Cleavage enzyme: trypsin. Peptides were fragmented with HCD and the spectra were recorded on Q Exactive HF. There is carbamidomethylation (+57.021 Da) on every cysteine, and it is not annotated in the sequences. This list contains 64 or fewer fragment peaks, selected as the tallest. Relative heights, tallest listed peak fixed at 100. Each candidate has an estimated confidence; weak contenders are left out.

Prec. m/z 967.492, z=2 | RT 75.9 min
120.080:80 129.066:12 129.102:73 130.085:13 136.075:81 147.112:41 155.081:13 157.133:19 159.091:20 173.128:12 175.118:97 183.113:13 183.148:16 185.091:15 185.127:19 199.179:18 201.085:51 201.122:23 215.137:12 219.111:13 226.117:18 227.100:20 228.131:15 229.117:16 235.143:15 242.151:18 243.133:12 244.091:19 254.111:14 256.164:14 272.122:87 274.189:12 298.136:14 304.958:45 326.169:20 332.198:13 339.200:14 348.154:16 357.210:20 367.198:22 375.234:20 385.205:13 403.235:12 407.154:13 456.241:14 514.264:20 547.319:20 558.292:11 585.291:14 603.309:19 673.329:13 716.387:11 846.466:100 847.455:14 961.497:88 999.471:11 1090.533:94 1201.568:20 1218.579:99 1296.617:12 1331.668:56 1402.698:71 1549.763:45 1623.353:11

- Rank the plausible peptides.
  EAALFALQEN[Deamidated]GLEATTVR - 98%

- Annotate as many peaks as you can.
  imm. F	120.08
int AL-CO	157.13
int TV-CO	173.13
y1	175.12
int TV-H2O	183.11
int AL	185.13
b2	201.09
int TV	201.12
int LE-CO	215.14
int FA	219.11
int LE	243.13
b3-H2O	254.11
int AAL	256.16
b3	272.12
y2	274.19
int ALF	332.20
a4	357.21
b4-H2O	367.20
y3	375.23
b4	385.21
int AALF	403.24
b5-H2O	514.26
y5	547.32
b6-H2O	585.29
b6	603.31
b7	716.39
y8	846.47
y9	961.50
y10	1090.53
y11-NH3	1201.57
y11	1218.58
y12	1331.67
y13	1402.70
y14	1549.76

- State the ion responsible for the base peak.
  The peak at m/z 846.466 is y8: the last 8 residues (GLEATTVR), charge 1+.

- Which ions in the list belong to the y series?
  y1, y2, y3, y5, y8, y9, y10, y11, y12, y13 and y14.

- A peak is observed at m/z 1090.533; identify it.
  m/z 1090.533 is due to y10, that is, the last 10 residues (ENGLEATTVR), charge 1+.

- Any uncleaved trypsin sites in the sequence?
  Zero missed sites.